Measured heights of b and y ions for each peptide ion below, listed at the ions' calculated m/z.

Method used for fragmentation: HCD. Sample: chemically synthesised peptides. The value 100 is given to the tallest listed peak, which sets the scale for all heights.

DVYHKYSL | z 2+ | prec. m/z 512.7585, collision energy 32
x: 110.071 rel: 65 ann: immonium H
x: 132.102 rel: 51 ann: y1
x: 215.103 rel: 49 ann: b2
x: 219.134 rel: 43 ann: y2
x: 324.179 rel: 32 ann: y5^2+
x: 405.711 rel: 100 ann: y6^2+
x: 455.245 rel: 24 ann: y7^2+
x: 510.292 rel: 70 ann: y4
x: 515.225 rel: 22 ann: b4
x: 643.320 rel: 35 ann: b5
x: 647.351 rel: 81 ann: y5
x: 806.383 rel: 32 ann: b6
x: 810.414 rel: 70 ann: y6
x: 893.415 rel: 8 ann: b7

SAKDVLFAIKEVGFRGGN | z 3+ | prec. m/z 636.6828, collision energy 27
x: 133.061 rel: 9 ann: y1
x: 159.076 rel: 12 ann: b2
x: 287.171 rel: 6 ann: b3
x: 381.213 rel: 6 ann: b7^2+
x: 402.198 rel: 18 ann: b4
x: 403.205 rel: 6 ann: y4
x: 416.732 rel: 12 ann: b8^2+
x: 473.274 rel: 3 ann: b9^2+
x: 482.254 rel: 44 ann: y9^2+
x: 501.267 rel: 12 ann: b5
x: 538.796 rel: 15 ann: y10^2+
x: 550.273 rel: 9 ann: y5
x: 574.315 rel: 12 ann: y11^2+
x: 601.843 rel: 47 ann: b11^2+
x: 607.295 rel: 71 ann: y6
x: 614.351 rel: 18 ann: b6
x: 647.849 rel: 24 ann: y12^2+
x: 651.377 rel: 21 ann: b12^2+
x: 679.888 rel: 3 ann: b13^2+
x: 704.391 rel: 29 ann: y13^2+
x: 706.363 rel: 50 ann: y7
x: 753.925 rel: 26 ann: y14^2+
x: 761.419 rel: 12 ann: b7
x: 811.438 rel: 100 ann: y15^2+
x: 831.472 rel: 29 ann: b15^2+
x: 832.456 rel: 38 ann: b8
x: 835.406 rel: 79 ann: y8
x: 875.486 rel: 44 ann: y16^2+
x: 945.540 rel: 35 ann: b9
x: 963.501 rel: 29 ann: y9
x: 1076.585 rel: 6 ann: y10

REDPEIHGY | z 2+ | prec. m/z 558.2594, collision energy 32
x: 182.081 rel: 3 ann: y1
x: 239.103 rel: 4 ann: y2
x: 286.151 rel: 2 ann: b2
x: 376.162 rel: 35 ann: y3
x: 401.178 rel: 67 ann: b3
x: 439.212 rel: 37 ann: b7^2+
x: 467.723 rel: 20 ann: b8^2+
x: 489.246 rel: 7 ann: y4
x: 498.231 rel: 3 ann: b4
x: 627.273 rel: 78 ann: b5
x: 715.341 rel: 15 ann: y6
x: 740.357 rel: 100 ann: b6
x: 877.416 rel: 4 ann: b7

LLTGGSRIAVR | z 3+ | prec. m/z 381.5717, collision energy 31
x: 175.119 rel: 11 ann: y1
x: 227.175 rel: 4 ann: b2
x: 345.224 rel: 2 ann: y3
x: 379.735 rel: 2 ann: y7^2+
x: 408.246 rel: 12 ann: y8^2+
x: 458.309 rel: 3 ann: y4
x: 458.770 rel: 100 ann: y9^2+
x: 515.312 rel: 30 ann: y10^2+

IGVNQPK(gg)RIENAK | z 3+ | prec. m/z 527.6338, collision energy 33
x: 147.113 rel: 4 ann: y1
x: 171.113 rel: 10 ann: b2
x: 218.150 rel: 4 ann: y2
x: 270.181 rel: 2 ann: b3
x: 332.193 rel: 5 ann: y3
x: 384.224 rel: 2 ann: b4
x: 461.235 rel: 2 ann: y4
x: 535.309 rel: 32 ann: y8^2+
x: 574.320 rel: 1 ann: y5
x: 599.339 rel: 8 ann: y9^2+
x: 656.360 rel: 42 ann: y10^2+
x: 705.894 rel: 20 ann: y11^2+
x: 730.421 rel: 2 ann: y6
x: 734.405 rel: 100 ann: y12^2+
x: 972.559 rel: 1 ann: y7
x: 1007.574 rel: 1 ann: b8
x: 1069.611 rel: 16 ann: y8
x: 1197.670 rel: 2 ann: y9